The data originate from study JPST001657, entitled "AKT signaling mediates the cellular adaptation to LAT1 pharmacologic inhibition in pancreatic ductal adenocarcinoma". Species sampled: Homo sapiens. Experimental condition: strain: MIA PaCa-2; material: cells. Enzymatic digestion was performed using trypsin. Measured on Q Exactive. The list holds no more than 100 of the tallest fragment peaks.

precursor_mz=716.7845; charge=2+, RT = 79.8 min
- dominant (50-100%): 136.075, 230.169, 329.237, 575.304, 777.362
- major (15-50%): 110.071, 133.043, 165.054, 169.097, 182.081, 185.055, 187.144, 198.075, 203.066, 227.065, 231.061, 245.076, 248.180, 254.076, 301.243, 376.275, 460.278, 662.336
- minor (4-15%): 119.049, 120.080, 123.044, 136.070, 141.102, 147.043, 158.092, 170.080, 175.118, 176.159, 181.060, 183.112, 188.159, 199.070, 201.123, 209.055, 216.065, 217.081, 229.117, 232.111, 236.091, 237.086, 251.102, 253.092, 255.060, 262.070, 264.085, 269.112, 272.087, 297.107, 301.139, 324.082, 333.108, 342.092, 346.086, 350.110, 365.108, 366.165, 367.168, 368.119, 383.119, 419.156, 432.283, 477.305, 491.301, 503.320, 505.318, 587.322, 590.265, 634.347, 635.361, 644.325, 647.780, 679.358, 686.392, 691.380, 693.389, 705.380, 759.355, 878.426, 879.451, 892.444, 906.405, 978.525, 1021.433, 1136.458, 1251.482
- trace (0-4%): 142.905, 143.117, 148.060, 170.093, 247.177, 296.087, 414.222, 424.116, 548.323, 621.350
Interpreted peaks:
* 182.081 = y1 +Y
* 297.107 = y2 +D
* 329.237 = b1 +(+229.16)-V
* 460.278 = b2 +M
* 575.304 = b3 +D
* 662.336 = b4 +S
* 777.362 = b5 +D
* 906.405 = b6 +E
* 1021.433 = b7 +D
* 1136.458 = b8 +D
* 1251.482 = b9 +D
* 644.325 = b4-18
* 759.355 = b5-18
* 301.243 = a1
* 432.283 = a2
* 346.086 = int DDD
* 136.075 = Y immonium
* 230.169 = whole tag
First choice: (+229.16)-VMDSDEDDDY [0.99]
Elemental formula: C55[13C]4H86N11[15N]O27S | Calculated monoisotopic mass: 1431.5551 Da | Mass error: -0.4 ppm | Matched intensity: 44% | Order taken from the database: none